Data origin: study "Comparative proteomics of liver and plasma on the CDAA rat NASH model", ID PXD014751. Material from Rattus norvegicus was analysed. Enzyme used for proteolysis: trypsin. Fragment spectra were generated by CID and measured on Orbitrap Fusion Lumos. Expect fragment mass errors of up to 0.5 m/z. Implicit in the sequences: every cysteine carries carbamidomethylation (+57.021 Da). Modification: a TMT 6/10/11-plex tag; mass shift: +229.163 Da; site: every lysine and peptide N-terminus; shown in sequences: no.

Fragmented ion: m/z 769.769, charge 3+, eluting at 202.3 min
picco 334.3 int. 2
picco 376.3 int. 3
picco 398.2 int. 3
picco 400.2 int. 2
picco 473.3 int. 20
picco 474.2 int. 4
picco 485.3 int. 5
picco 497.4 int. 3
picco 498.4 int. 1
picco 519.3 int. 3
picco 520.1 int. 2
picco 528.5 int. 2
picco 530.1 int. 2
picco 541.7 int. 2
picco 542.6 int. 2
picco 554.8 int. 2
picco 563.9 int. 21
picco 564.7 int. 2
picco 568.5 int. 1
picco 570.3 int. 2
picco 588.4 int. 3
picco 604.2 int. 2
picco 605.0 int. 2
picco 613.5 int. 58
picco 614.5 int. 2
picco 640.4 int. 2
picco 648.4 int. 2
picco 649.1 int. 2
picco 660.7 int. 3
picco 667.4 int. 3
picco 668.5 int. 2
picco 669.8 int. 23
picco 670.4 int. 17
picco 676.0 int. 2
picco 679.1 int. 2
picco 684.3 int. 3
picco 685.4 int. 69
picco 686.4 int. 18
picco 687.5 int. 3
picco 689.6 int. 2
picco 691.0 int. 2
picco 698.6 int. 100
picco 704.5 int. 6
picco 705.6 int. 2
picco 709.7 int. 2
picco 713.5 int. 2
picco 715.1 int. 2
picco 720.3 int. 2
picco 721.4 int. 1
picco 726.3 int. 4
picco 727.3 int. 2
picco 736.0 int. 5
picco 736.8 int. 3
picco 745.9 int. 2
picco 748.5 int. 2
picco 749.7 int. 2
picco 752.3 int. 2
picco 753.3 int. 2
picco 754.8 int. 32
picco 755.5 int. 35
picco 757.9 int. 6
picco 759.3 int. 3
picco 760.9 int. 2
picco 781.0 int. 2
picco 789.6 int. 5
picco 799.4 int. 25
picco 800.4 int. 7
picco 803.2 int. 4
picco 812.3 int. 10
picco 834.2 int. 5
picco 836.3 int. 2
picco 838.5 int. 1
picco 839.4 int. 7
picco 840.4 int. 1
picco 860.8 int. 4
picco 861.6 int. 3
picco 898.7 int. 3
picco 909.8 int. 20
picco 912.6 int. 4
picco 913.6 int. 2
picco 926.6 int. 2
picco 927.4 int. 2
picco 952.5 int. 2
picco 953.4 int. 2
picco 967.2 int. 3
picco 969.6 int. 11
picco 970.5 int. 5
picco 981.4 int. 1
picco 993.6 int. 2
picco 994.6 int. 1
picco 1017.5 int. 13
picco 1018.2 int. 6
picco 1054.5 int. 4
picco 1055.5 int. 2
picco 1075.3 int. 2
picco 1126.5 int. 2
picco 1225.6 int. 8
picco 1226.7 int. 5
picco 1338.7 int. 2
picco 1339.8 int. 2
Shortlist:
- NADPVLSEAVLGLNPDPK, 99%
Modifications: only the fixed ones
Molecular formula: C97[13C]8H173N23[15N]2O32
Monoisotopic mass: 2306.2888 Da
Intensity explained: 65%
Bonds covered: 11 of 17
Peptide ends: one end was not made by the enzyme
Order not shown by the fragments: N1-V5, S7-A9
Interpreted peaks: 376.3: y1 | 398.2: b2-NH3 | 473.3: y2 | 474.2: y2 iso1 | 485.3: y7++ | 563.9: b9++ | 588.4: y3 | 613.5: b10++ | 667.4: y4-H2O | 668.5: y4-H2O iso1 | 669.8: b11++ | 685.4: y4 | 686.4: y4 iso1 | 698.6: b12++ | 726.3: b5 | 727.3: b5 iso1 | 754.8: b13++ | 799.4: y5 | 800.4: y5 iso1 | 812.3: b14++ | 839.4: b6 | 840.4: b6 iso1 | 912.6: y6 | 913.6: y6 iso1 | 952.5: y7-NH3 | 953.4: y7-NH3 iso1 | 969.6: y7 | 970.5: y7 iso1 | 1126.5: b9 | 1225.6: b10 | 1226.7: b10 iso1